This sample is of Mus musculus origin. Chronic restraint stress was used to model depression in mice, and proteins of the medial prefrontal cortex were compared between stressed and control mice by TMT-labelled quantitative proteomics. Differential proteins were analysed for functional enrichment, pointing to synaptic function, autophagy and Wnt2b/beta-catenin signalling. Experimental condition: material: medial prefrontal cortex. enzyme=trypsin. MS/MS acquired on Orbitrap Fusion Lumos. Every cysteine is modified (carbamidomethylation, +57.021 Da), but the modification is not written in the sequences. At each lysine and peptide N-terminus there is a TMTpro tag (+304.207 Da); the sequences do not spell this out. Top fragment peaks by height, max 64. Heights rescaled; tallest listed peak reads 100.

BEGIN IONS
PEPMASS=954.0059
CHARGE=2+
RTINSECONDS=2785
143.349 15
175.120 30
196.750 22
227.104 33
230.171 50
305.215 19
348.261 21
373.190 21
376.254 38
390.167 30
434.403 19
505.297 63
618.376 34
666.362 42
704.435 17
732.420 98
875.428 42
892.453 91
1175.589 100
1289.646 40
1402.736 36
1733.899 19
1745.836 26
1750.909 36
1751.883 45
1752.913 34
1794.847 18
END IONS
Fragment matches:
- y1, 175.120
- y5, 666.362
- y7, 892.453
- y9, 1175.589
- y10, 1289.646
- y11, 1402.736
- b1, 376.254
- b2, 505.297
- b3, 618.376
- b4, 732.420
- y3-NH3, 373.190
- y7-NH3, 875.428
- a1, 348.261
- internal PE, 227.104
- internal PEY, 390.167
- cleaved tag, 305.215
Interpretation: AELNPWPEYINTR
Probability: 99%
Modifications: only the fixed ones; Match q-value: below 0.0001; Protein: Threonine--tRNA ligase 1, cytoplasmic (Tars1, Q9D0R2); Species: Mus musculus; Measured neutral mass: 1905.997 Da; Order not shown by the fragments: P5-W6, P7-E8, Y9-T12